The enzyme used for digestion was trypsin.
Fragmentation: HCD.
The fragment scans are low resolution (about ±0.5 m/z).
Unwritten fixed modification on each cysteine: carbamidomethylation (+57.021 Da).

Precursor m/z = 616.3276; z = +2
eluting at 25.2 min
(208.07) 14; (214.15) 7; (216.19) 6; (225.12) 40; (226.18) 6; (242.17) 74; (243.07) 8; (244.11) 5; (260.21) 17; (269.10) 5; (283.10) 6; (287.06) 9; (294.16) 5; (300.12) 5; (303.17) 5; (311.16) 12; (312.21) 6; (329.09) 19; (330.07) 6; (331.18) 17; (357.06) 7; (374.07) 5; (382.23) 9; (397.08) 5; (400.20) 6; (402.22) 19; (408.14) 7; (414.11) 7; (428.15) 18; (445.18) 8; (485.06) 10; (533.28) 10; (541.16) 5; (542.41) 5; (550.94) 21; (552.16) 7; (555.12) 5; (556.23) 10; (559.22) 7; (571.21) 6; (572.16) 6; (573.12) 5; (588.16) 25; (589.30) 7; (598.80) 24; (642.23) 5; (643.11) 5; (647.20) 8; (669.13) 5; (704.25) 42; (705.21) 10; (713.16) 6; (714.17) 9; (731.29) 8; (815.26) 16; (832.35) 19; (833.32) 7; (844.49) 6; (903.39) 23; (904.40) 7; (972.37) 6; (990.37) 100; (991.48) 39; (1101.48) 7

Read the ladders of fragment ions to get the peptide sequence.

Neutral mass 1230.641 Da (precursor m/z 616.3276, 2+).

Series: y; read from: C-terminus; start: water plus a proton (19.018):
y2 260.21: +241.19 = perhaps K/Q + L/I (order unknown)
y3 331.18: +70.97 = A
y4 402.22: +71.04 = A
y5 533.28: +131.06 = M
y6 647.20: +113.92 = N
y7 704.25: +57.05 = G
y8 832.35: +128.10 = K/Q
y9 903.39: +71.04 = A
y10 990.37: +86.98 = S
Remainder from the last y ion to MH+: 241.28 = perhaps K/Q + L/I (order unknown)

The b-ion series, read from the N-terminus, with a start of 1.007 (one proton):
b 329.09: +328.08 = an open gap
b 400.20: +71.11 = A
b 972.37: +572.17 = an open gap
Between the last b ion and the whole peptide (MH+ - H2O): 241.27 = perhaps K/Q + L/I (order unknown)

What the steps support is [241.28]SA(K/Q)GNMAA[241.19]; they leave the rest open.

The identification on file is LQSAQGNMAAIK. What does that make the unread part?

241.28 Da is LQ, whose residues add up to 241.143.
241.19 Da is IK, whose residues add up to 241.179.
Peptide mass: 1230.639 Da (calculated).

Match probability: 0.99
Explained peaks: 990.37 [y10+], 242.17 [b2+ or y2-H2O+], 704.25 [y7+], 225.12 [b2-NH3+], 991.48 [y10+ M+1], 903.39 [y9+], 550.94 [y11-H2O++], 832.35 [y8+], 329.09 [b3+], 402.22 [y4+], 331.18 [y3+], 260.21 [y2+], 815.26 [y8-NH3+], 311.16 [b3-H2O+], 533.28 [y5+], 705.21 [y7+ M+1], 382.23 [b4-H2O+], 647.20 [y6+], 833.32 [y8+ M+1], 214.15 [a2+], 1101.48 [y11-NH3+], 904.40 [y9+ M+1], 972.37 [b10+], 400.20 [b4+]